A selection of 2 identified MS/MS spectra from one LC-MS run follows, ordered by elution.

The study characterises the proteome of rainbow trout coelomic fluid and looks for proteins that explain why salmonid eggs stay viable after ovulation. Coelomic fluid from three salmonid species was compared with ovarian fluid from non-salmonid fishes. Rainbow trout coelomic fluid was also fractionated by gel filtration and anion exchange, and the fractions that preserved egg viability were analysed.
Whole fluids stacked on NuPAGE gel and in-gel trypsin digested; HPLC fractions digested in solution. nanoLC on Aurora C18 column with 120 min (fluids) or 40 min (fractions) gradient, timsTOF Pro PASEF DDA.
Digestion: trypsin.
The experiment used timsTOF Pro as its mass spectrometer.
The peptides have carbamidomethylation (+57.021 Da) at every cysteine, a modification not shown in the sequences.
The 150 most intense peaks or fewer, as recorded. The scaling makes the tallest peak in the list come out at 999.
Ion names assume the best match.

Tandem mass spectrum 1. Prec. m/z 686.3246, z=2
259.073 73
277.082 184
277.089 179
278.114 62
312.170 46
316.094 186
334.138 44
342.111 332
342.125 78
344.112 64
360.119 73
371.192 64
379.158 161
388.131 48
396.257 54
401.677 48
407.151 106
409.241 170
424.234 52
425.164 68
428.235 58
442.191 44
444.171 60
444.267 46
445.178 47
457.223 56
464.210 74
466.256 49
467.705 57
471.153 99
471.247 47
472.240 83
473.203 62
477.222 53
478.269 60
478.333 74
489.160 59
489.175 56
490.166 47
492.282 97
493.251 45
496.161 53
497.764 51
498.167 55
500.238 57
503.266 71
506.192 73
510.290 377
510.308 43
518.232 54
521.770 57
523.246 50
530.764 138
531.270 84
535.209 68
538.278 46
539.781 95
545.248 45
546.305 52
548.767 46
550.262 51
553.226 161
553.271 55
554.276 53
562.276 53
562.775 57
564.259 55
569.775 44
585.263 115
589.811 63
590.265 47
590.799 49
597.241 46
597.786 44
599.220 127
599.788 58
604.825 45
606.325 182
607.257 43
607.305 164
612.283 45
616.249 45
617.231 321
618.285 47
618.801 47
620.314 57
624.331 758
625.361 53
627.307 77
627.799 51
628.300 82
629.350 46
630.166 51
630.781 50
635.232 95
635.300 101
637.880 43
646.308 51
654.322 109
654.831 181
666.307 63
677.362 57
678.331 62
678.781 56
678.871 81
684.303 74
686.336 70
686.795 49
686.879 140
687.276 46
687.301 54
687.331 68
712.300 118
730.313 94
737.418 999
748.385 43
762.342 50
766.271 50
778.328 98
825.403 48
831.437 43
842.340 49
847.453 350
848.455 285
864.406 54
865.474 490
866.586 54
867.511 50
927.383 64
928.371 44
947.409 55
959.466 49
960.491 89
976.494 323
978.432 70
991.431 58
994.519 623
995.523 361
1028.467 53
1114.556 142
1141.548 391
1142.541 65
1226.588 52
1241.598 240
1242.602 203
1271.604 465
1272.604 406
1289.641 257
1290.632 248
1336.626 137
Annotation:
  409.241 y3 +YVK
  510.290 y4 +T
  624.331 y5 +N
  737.418 y6 +I
  865.474 y7 +Q
  994.519 y8 +E
  497.764 y8++
  1141.548 y9 +M[+15.9949]
  635.232 b5
  492.282 y4-H2O
  606.325 y5-H2O
  607.305 y5-NH3
  847.453 y7-H2O
  424.234 y7-H2O++
  976.494 y8-H2O
  562.276 y9-H2O++
  562.775 y9-NH3++
  360.119 b3-H2O
  489.160 b4-H2O
  617.231 b5-H2O
  730.313 b6-H2O
  654.322 precursor-CH4SO++
  259.073 internal-M[+15.9949]E-H2O
  277.082 internal-M[+15.9949]E
  371.192 internal-EQI
  379.158 internal-NTY
  506.192 internal-TM[+15.9949]EQ
  848.455 y7-H2O 13C
  995.523 y8 13C
  1142.541 y9 13C
Sequences that fit:
- ETM[+15.9949]EQINTYVK (prob. 99%)

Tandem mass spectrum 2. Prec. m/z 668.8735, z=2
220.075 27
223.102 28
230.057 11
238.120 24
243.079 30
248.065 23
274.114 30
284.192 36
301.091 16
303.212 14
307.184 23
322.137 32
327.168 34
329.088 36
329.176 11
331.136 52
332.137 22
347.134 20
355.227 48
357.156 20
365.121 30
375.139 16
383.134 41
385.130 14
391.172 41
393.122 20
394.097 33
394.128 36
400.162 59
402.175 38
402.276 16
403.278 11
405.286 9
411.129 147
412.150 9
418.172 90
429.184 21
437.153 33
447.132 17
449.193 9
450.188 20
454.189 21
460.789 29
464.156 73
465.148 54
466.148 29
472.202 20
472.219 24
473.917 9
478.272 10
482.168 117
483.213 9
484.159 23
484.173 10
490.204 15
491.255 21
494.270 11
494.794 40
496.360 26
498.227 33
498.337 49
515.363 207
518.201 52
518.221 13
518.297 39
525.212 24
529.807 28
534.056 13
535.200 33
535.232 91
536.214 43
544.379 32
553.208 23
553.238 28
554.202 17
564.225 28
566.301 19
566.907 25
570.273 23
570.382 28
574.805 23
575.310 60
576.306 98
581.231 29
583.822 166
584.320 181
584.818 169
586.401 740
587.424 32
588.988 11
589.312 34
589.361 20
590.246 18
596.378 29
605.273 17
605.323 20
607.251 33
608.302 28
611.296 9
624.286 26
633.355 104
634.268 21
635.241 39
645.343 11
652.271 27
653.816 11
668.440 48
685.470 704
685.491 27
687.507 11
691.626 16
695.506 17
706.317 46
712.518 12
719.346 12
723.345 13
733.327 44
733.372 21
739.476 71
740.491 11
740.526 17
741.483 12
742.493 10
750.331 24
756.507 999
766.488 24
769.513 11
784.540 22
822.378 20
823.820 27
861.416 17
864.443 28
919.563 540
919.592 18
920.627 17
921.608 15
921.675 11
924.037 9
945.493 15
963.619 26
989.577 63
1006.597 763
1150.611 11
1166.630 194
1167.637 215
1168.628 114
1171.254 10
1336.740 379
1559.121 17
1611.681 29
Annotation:
  303.212 y2 +KR
  402.276 y3 +V
  515.363 y4 +L
  586.401 y5 +A
  685.470 y6 +V
  756.507 y7 +A
  919.563 y8 +Y
  1006.597 y9 +S
  1166.630 y10 +C
  583.822 y10++
  633.355 y11++ +V
  331.136 b3 +AVC
  418.172 b4 +S
  581.231 b5 +Y
  652.271 b6 +A
  822.378 b8 +VA
  498.337 y4-NH3
  739.476 y7-NH3
  989.577 y9-NH3
  494.794 y9-H2O++
  574.805 y10-H2O++
  575.310 y10-NH3++
  400.162 b4-H2O
  634.268 b6-H2O
  733.327 b7-H2O
  553.238 a5
  1336.740 precursor
  322.137 internal-SYA
  347.134 internal-VCS
  393.122 internal-CSY-H2O
  411.129 internal-CSY
  482.168 internal-CSYA
  332.137 b3 13C
  584.320 y10++ 13C
  584.818 y10++ 13C2
  1167.637 y10 13C
Sequences that fit:
- AVCSYAVALVKR (prob. 99%)